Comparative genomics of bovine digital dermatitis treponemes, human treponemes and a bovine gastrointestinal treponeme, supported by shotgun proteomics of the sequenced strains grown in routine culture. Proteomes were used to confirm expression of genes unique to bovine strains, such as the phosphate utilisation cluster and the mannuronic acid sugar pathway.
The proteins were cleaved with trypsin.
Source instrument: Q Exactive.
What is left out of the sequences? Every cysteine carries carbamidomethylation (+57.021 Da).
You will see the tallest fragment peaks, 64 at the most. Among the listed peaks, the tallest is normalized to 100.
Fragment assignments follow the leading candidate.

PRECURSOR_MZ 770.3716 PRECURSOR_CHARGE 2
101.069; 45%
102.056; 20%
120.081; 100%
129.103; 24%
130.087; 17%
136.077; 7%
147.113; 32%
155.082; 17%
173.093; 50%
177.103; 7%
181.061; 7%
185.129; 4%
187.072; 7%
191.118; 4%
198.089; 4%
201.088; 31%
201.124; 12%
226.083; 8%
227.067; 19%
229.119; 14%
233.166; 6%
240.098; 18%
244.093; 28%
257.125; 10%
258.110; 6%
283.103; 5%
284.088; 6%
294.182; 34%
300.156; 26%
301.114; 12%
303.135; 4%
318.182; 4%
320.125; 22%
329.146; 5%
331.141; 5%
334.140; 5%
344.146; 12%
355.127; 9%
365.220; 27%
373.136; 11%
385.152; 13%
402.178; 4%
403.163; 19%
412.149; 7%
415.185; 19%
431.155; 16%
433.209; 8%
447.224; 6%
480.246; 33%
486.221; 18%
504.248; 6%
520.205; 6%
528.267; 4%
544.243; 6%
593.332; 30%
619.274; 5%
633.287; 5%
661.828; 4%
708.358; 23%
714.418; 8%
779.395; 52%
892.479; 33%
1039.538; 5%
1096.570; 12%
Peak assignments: 147.113 -> y(1) | 294.182 -> y(2) | 365.220 -> y(3) | 480.246 -> y(4) | 593.332 -> y(5) | 708.358 -> y(6) | 779.395 -> y(7) | 892.479 -> y(8) | 1096.570 -> y(10) | 201.088 -> b(2) | 329.146 -> b(3) | 129.103 -> y(1)-H2O | 130.087 -> y(1)-NH3 | 173.093 -> a(2) | 185.129 -> internal IA | 187.072 -> internal AD | 201.124 -> internal DI-CO | 229.119 -> internal DI | 240.098 -> internal EQ-H2O | 244.093 -> internal QD | 258.110 -> internal EQ | 300.156 -> internal IAD | 301.114 -> internal QDG | 318.182 -> internal GFI | 320.125 -> internal DGF | 334.140 -> internal DAF | 344.146 -> internal DID | 355.127 -> internal EQD-H2O | 373.136 -> internal EQD | 415.185 -> internal ADID | 433.209 -> internal DGFI | 447.224 -> internal FIAD | 102.056 -> imm E | 120.081 -> imm F
Candidates, best first:
#1 AEQDGFIADIDAFK | very strong, 99%
Mods: none | Formula: C69H102N16O24 | Theoretical neutral mass: 1538.7253 Da | Precursor error: +2.2 ppm | Backbone bonds with an ion: 11 of 13 | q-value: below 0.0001 | Measured neutral mass: 1538.729 Da | Stretches of unproven order: A1-E2, G5-F6